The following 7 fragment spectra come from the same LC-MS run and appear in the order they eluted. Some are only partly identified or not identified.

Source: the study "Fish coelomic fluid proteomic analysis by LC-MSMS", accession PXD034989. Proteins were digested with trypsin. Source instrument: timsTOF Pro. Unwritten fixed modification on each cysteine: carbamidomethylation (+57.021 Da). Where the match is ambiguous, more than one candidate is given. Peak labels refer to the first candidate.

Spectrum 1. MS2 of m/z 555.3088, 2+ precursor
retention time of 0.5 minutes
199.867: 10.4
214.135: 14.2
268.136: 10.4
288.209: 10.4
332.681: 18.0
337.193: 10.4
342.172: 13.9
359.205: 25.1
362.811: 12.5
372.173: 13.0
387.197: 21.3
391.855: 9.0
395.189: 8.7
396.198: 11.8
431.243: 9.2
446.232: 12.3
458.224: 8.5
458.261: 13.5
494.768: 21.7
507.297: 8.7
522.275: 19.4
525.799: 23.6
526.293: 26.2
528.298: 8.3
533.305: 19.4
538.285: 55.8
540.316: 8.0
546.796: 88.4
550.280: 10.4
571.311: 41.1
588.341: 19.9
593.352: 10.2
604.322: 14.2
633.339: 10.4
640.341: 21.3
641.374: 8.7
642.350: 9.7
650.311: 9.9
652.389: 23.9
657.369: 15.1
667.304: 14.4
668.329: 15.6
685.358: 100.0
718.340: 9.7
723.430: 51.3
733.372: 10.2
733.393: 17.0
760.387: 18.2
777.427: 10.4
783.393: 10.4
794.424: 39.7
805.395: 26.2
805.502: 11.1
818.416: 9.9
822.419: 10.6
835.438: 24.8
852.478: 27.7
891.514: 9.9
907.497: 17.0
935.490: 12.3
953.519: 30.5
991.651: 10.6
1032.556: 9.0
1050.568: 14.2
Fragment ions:
652.389: y5
723.430: y6
852.478: y7
953.519: y8
387.197: b3
571.311: b5
685.358: b6
822.419: b7
935.490: b8
522.275: y4-NH3
835.438: y7-NH3
668.329: b6-NH3
805.395: b7-NH3
359.205: a3
657.369: a6
794.424: a7
546.796: prec-NH3 2+
Best candidate: RTEALNHIR (confidence 99%)
Error: -6.4 ppm; Bonds covered: 8 of 8; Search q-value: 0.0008; Stretches of unproven order: none

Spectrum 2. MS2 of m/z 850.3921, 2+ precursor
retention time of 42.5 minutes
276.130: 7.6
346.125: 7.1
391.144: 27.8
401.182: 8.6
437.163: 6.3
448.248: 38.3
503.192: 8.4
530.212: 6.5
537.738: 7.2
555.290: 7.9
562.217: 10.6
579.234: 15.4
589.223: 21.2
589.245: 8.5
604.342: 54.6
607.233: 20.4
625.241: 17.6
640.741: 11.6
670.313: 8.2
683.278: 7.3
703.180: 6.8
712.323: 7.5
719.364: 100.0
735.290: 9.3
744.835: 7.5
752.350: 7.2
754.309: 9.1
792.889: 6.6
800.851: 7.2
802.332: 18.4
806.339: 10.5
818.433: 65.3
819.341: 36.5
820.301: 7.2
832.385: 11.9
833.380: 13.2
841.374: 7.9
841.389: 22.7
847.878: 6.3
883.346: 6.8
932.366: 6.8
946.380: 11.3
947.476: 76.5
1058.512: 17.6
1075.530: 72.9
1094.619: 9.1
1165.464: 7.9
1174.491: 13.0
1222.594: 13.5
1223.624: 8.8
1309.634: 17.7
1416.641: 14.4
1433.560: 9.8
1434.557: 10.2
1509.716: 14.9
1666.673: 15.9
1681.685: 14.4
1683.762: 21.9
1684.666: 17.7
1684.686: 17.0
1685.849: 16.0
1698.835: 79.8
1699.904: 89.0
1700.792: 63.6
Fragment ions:
448.248: y4
604.342: y6
719.364: y7
818.433: y8
947.476: y9
1075.530: y10
1222.594: y11
1309.634: y12
391.144: b4
625.241: b6
1058.512: y10-NH3
607.233: b6-H2O
735.290: b7-H2O
841.389: prec-H2O 2+
276.130: FQ internal
Best candidate: SSDTSFQEVDGVATTR (confidence 99%)
Error: -0.0 ppm; Bonds covered: 8 of 15; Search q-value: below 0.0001; Stretches of unproven order: S1-T4, G11-V12, A13-R16

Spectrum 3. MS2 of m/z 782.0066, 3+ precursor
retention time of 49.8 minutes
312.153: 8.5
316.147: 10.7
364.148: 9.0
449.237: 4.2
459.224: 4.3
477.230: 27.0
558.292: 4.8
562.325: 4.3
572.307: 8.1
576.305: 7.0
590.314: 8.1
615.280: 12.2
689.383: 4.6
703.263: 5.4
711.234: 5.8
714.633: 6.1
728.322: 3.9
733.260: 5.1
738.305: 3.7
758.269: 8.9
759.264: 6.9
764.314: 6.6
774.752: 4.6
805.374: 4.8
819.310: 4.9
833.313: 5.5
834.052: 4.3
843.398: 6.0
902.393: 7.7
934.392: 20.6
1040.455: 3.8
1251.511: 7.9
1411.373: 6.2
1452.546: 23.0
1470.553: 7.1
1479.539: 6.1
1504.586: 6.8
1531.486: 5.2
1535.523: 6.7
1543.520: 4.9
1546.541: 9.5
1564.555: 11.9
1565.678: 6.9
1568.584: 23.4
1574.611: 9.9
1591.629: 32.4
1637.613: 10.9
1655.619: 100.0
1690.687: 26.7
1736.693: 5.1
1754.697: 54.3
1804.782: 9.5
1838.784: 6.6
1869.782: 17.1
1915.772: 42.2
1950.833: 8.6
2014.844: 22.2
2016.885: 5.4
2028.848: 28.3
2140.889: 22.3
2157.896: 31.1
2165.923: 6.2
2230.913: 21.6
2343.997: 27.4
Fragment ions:
615.280: y5
843.398: y7
1251.511: y10
1568.584: y13
1655.619: y14
1754.697: y15
934.392: y16 2+
2014.844: y17
2230.913: y19
477.230: b4
590.314: b5
689.383: b6
1504.586: y13-CH4SO
1591.629: y14-CH4SO
1637.613: y14-H2O
819.310: y14-H2O 2+
1690.687: y15-CH4SO
1736.693: y15-H2O
902.393: y16-CH4SO 2+
1950.833: y17-CH4SO
312.153: b3-H2O
459.224: b4-H2O
572.307: b5-H2O
449.237: a4
562.325: a5
2343.997: prec
364.148: SEF internal
Best candidate: ISEFLVSDSDM[Oxidation]NM[Oxidation]LDHSSER (confidence 90%)
Error: -0.6 ppm; Bonds covered: 9 of 19; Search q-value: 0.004; Stretches of unproven order: S2-E3, D8-D10, M11-M13, L14-D15, H16-R20
Further peaks fit a co-eluting peptide: SVEISEDEKDEYDCFVSHR, charge 3, m/z 782.01; its peaks: b3 316.147, y6 805.374, y15 1915.772, y16 2028.848, y17 2157.896

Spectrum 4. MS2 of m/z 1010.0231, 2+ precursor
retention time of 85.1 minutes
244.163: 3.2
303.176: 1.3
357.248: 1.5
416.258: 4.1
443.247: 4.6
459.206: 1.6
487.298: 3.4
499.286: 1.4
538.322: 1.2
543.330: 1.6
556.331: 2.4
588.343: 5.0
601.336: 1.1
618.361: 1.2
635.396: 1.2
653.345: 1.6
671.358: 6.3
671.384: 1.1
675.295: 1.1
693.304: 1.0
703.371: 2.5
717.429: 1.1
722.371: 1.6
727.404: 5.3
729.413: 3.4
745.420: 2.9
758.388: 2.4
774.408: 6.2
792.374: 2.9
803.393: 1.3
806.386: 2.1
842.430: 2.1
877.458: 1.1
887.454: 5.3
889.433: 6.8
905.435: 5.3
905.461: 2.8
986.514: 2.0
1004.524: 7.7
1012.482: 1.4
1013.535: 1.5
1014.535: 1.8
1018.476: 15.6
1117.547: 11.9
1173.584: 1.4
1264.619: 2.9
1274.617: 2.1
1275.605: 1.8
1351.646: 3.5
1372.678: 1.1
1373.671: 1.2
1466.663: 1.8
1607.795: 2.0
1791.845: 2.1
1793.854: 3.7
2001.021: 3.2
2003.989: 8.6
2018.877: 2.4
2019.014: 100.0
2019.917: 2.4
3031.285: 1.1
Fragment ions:
244.163: y2
357.248: y3
543.330: y4
671.384: y5
1013.535: y9
1173.584: y10
1274.617: y11
1373.671: y12
1607.795: y14
499.286: b5
745.420: b7
727.404: b7-H2O
717.429: a7
2019.014: prec
1014.535: y9 isotope
Best candidate: LIGQSFVTCGLDGQWIPK (confidence 90%)
Error: +1.0 ppm; Bonds covered: 10 of 17; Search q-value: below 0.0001; Stretches of unproven order: L1-Q4, G10-G13, P17-K18

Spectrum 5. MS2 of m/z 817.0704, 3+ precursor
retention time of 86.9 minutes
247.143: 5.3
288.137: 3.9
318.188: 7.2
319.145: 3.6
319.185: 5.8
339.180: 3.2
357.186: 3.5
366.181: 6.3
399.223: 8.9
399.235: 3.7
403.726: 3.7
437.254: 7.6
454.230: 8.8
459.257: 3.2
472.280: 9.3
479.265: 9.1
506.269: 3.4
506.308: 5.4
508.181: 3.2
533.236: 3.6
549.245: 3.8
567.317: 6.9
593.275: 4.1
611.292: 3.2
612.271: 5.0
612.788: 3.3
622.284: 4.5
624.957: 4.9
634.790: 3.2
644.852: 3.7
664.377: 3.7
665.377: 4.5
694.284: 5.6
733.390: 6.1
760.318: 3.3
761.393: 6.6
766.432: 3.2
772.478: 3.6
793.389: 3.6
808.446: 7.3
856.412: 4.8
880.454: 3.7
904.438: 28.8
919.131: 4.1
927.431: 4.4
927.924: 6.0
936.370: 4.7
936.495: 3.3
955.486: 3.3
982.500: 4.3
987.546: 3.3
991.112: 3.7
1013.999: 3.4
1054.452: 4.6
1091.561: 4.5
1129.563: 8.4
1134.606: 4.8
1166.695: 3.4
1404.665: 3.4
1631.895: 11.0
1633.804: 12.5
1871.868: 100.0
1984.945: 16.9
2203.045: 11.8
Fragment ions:
1054.452: y9
1871.868: y18
1984.945: y19
2203.045: y21
247.143: b2
927.431: y18-H2O 2+
927.924: y18-NH3 2+
366.181: FAF internal
399.223: DLIG internal
454.230: PGADL internal
479.265: FAFI internal
Best candidate: VFAFIPGADLIGHGFDAAAEQM[Oxidation]R (confidence 60%)

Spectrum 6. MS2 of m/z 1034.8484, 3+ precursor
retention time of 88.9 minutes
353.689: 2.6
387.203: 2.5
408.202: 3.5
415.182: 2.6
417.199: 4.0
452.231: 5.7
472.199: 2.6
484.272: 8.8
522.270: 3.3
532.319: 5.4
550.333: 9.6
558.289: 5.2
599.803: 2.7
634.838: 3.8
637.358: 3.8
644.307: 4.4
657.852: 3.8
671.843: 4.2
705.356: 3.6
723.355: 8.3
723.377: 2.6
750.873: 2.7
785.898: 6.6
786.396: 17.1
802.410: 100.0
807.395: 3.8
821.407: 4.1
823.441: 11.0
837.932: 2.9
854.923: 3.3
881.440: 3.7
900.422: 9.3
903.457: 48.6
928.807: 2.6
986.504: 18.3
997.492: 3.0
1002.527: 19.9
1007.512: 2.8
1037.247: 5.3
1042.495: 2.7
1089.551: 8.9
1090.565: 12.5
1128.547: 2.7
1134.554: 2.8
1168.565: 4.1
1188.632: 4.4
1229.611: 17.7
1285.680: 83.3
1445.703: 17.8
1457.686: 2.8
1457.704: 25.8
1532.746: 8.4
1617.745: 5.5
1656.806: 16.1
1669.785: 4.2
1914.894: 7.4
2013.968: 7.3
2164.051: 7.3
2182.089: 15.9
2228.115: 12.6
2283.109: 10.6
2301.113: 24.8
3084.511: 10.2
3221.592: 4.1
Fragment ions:
705.356: y6
802.410: y7
903.457: y8
452.231: y8 2+
1002.527: y9
1089.551: y10
1188.632: y11
1285.680: y12
1445.703: y13
723.355: y13 2+
1532.746: y14
550.333: b5
637.358: b6
823.441: b7
986.504: b8
522.270: b9 2+
671.843: b12 2+
1457.704: b13
785.898: b14 2+
1914.894: b17
2013.968: b18
2301.113: b21
634.838: y12-NH3 2+
532.319: b5-H2O
900.422: b16-H2O 2+
2182.089: b20-H2O
2283.109: b21-H2O
387.203: LSW internal
415.182: ADLD internal
484.272: PVSVT internal
Best candidate: HVLSLSWYGADLDLSCPVSVTPPSITCK (confidence 99%)
Error: +1.0 ppm; Bonds covered: 16 of 27; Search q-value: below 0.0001; Stretches of unproven order: H1-L5, A10-L12, P23-K28

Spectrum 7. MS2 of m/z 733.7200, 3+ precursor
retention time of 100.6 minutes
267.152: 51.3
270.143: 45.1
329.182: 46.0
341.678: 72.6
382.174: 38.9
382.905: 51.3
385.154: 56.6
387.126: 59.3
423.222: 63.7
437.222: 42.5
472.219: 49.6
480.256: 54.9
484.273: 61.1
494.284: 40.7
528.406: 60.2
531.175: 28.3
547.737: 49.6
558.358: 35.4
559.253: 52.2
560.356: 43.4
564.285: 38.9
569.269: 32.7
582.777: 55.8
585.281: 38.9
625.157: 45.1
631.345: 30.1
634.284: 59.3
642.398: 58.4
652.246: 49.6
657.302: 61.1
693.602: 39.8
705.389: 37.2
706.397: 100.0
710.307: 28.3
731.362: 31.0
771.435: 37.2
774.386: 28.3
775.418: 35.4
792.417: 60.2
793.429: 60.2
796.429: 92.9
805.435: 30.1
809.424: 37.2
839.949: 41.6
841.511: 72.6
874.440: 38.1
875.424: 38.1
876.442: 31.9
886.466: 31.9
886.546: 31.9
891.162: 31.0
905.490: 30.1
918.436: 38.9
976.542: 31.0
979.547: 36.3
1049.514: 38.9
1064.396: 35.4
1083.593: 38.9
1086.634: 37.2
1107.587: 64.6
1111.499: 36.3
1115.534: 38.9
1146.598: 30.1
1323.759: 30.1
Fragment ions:
558.358: y6
705.389: y7
792.417: y8
905.490: y9
976.542: y10
1107.587: y11
805.435: b7
841.511: y9-CH4SO
480.256: y10-NH3 2+
874.440: b8-H2O
875.424: b8-NH3
Best candidate: NIFFSPVSISMALSM[Oxidation]LAVGAK (confidence 90%)
Error: -4.4 ppm; Bonds covered: 7 of 20; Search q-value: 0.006; Stretches of unproven order: N1-V7, S8-S10, L16-K21